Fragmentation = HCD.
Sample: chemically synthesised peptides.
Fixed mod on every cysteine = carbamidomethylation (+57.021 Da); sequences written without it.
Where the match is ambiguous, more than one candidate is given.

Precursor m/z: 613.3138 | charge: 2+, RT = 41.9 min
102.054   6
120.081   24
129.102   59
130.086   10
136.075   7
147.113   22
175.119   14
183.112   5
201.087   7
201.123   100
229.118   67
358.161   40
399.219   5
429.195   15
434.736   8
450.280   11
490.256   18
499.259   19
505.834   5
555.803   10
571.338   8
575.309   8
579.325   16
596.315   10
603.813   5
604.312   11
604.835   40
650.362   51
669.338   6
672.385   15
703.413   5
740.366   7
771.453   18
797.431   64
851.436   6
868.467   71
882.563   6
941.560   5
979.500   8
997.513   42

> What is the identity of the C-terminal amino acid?
K, that is, lysine.

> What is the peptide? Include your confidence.
1) DLEAFAERFK (firm)

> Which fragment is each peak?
{"Imm-E": 102.054, "Imm-F": 120.081, "y1-H2O": 129.102, "y1-NH3": 130.086, "y1": 147.113, "internal EA": 201.087, "a2": 201.123, "b2": 229.118, "b3": 358.161, "y6^2": 399.219, "b4": 429.195, "y7^2": 434.736, "y3": 450.280, "y8-H2O^2": 490.256, "y8^2": 499.259, "y9^2": 555.803, "y4": 579.325, "prec-H2O^2": 604.312, "y5": 650.362, "y6": 797.431, "y7-NH3": 851.436, "y7": 868.467, "y8-H2O": 979.500, "y8": 997.513}

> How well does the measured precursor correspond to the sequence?
The m/z calculates to 613.3142, so the error is -0.7 ppm.

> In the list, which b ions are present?
b2, b3 and b4.